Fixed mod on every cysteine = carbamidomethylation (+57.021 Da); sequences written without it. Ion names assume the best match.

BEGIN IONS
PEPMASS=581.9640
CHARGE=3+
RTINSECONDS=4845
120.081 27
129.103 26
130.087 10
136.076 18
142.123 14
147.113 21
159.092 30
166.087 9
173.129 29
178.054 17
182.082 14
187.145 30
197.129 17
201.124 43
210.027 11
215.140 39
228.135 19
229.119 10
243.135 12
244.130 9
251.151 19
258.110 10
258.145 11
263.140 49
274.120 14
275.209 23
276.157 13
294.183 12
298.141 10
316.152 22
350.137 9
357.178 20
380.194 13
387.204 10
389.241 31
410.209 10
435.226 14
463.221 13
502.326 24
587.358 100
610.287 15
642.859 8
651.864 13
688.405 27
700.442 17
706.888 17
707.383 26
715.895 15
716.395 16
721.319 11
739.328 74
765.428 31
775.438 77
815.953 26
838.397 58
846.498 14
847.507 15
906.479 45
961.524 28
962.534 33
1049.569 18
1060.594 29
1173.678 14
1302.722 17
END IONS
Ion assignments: 147.113 y1+ +K, 276.157 y2+ +E, 389.241 y3+ +L, 502.326 y4+ +I, 688.405 y5+ +W, 775.438 y6+ +S, 906.479 y7+ +M, 251.151 b2+ +LH, 380.194 b3+ +E, 610.287 b5+ +TE, 739.328 b6+ +E, 838.397 b7+ +V, 129.103 y1-H2O+, 130.087 y1-NH3+, 258.145 y2-H2O+, 721.319 b6-H2O+, 387.204 internal SWI, 159.092 imm(W)
Suggested sequence: LHETEEVMSWILEK - 0.99
Molecular formula: C78H122N18O25S
Calculated monoisotopic mass: 1742.8549 Da

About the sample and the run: Enzyme used for proteolysis: trypsin. Instrument: Q Exactive, HCD.